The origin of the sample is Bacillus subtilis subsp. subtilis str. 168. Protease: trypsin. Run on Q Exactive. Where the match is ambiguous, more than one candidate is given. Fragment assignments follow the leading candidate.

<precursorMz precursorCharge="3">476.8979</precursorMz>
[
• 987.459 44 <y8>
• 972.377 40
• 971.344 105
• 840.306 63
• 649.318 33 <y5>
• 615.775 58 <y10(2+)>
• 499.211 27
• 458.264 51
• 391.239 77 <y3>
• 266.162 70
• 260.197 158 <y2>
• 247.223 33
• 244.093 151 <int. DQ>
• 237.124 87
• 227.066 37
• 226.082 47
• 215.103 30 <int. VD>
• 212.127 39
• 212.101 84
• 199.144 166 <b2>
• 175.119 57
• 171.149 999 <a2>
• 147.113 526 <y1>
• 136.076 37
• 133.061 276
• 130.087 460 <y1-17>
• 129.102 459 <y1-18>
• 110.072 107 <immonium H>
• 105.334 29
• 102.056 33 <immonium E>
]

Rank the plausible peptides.
VVDQSNHEEMLK
Estimated confidence: 99%
Close rivals: -